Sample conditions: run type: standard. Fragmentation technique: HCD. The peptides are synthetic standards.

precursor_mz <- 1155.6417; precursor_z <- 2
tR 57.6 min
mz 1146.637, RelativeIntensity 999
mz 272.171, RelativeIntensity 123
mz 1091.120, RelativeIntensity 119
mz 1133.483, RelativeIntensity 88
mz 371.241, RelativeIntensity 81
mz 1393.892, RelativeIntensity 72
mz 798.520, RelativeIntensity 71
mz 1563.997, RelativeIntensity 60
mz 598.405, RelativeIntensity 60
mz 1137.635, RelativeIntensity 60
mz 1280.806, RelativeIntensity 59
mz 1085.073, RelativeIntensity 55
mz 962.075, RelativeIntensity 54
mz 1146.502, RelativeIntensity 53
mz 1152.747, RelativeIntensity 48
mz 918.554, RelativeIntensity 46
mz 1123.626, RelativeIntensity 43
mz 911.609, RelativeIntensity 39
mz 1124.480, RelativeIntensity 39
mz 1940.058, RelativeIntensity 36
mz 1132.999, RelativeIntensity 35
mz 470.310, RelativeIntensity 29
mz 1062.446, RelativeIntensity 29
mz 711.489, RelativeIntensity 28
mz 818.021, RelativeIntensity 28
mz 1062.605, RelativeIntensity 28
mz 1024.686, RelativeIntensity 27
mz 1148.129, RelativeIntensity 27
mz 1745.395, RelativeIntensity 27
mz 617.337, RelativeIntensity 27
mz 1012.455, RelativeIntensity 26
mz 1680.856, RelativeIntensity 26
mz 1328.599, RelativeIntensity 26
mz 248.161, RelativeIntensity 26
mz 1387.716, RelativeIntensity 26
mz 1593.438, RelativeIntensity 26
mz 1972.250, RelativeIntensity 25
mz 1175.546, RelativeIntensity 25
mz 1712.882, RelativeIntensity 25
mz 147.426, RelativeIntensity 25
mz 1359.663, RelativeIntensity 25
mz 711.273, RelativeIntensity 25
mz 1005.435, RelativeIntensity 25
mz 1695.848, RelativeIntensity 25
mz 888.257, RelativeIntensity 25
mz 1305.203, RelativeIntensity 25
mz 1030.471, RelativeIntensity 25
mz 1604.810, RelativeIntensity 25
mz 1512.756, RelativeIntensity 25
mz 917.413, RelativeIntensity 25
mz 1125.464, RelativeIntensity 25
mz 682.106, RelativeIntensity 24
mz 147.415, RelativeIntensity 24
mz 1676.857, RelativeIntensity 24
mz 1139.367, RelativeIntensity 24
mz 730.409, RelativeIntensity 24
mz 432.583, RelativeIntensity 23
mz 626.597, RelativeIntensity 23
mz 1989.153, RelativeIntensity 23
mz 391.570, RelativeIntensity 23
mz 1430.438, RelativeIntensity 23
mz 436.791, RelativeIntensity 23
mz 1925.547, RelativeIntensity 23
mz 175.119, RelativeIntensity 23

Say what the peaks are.
175.119 is y1+ +R, 272.171 is y2+ +P, 371.241 is y3+ +V, 470.310 is y4+ +V, 598.405 is y5+ +K, 711.489 is y6+ +L, 798.520 is y7+ +S, 911.609 is y8+ +L, 1024.686 is y9+ +I, 1152.747 is y10+ +Q, 1280.806 is y11+ +Q, 1393.892 is y12+ +L, 1563.997 is y14+ +GL, 818.021 is y15++ +A, 918.554 is y18++ +GGS, 962.075 is y19++ +S, 1062.605 is y22++ +SGG, 1091.120 is y23++ +G, 1030.471 is b13+, 1512.756 is b17+, 1712.882 is b19+ +SL, 1940.058 is b21+ +KV, 1695.848 is b19-NH3+, 1146.637 is precursor-H2O++

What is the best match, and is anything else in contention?
EGSGGSGGSAGLLQQILSLKVVPR
Chance of being right: 0.99

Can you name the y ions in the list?
y1, y2, y3, y4, y5, y6, y7, y8, y9, y10, y11, y12, y14, y15, y18, y19, y22 and y23.

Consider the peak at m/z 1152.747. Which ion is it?
Peak m/z 1152.747 -> y10+: the last 10 residues (QILSLKVVPR), charge 1+.

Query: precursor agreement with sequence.
Expected m/z 1155.6424; deviation -0.6 ppm.

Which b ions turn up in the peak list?
b13, b17, b19 and b21.